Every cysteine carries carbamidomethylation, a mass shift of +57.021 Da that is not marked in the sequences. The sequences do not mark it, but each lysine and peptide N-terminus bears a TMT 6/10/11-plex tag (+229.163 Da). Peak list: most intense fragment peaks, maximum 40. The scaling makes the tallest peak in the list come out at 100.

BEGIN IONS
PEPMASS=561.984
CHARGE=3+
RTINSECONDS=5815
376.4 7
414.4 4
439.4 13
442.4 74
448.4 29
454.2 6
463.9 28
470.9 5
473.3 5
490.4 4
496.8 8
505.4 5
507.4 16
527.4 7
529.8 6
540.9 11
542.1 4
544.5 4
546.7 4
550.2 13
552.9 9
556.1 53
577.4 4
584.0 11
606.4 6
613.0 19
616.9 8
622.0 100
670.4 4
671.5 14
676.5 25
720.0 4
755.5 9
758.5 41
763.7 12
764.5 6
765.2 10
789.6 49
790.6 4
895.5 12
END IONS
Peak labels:
442.4: y4
758.5: y7 +SND
895.5: y8 +H
448.4: y8++
490.4: b2 +IF
577.4: b3 +S
676.5: b4 +V
789.6: b5 +I
463.9: b6++ +H
507.4: b7++ +S
622.0: b9++ +ND
670.4: b10++ +P
720.0: b11++ +V
755.5: b12++ +A
439.4: y8-H2O++
613.0: b9-H2O++
671.5: y6 or y12++
556.1: p-H2O+++
790.6: b5 13C
Peptide candidates:
  IFSVIHSNDPVAR: 0.99
PTMs: only the fixed ones
Chemical formula: C73[13C]4H123N20[15N]O21
Bond coverage: 10 of 12
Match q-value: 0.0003
Protein: Integrator complex subunit 7 (INTS7, Q9NVH2)
Taxon: Homo sapiens
Order not shown by the fragments: I1-F2, N8-D9

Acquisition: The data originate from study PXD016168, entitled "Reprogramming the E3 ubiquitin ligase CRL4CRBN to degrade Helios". organism=Homo sapiens. Sample details: run type: fraction series; strain: Jurkat; material: cells; health: T-cell acute lymphoblastic leukemia cell line; time: 4 hours; tmt channels: vehicle (DMSO) x3, ALV1 1 µM, ALV2 1 µM; fraction: 18. Digestion: trypsin. The spectra come from Orbitrap Fusion Lumos, and fragmentation was by CID. Low-resolution MS/MS; allow 0.5 m/z on fragment masses.